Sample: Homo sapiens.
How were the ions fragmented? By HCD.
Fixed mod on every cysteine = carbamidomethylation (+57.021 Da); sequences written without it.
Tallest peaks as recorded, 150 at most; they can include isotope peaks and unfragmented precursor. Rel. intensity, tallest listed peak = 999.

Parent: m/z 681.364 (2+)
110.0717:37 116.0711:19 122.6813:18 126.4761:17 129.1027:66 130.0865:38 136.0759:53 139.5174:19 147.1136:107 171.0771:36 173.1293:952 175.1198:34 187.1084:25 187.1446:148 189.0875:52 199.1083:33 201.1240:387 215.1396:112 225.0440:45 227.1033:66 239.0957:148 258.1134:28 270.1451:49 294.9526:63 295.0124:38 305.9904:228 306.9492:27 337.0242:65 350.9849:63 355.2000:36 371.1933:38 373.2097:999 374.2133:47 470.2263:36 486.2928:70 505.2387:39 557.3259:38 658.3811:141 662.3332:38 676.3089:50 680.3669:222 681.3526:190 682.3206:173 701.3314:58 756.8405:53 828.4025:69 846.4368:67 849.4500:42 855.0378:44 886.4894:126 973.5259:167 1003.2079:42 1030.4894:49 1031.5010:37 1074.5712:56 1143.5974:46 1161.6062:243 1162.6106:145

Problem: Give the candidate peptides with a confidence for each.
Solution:
1) SLSTSDITAIPEK, 99%

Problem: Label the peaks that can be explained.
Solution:
y1-H2O: 129.10
y1-NH3: 130.09
y1: 147.11
int ST-H2O: 171.08
a2: 173.13
int IT-CO: 187.14
int ST: 189.09
int PE-CO: 199.11
b2: 201.12
int IT: 215.14
int PE: 227.10
b3-H2O: 270.15
y3-H2O: 355.20
b4-H2O: 371.19
y3: 373.21
y3 13C: 374.21
y4: 486.29
y5: 557.33
y6: 658.38
y8: 886.49
y9: 973.53
y10: 1074.57
y11-H2O: 1143.60
y11: 1161.61
y11 13C: 1162.61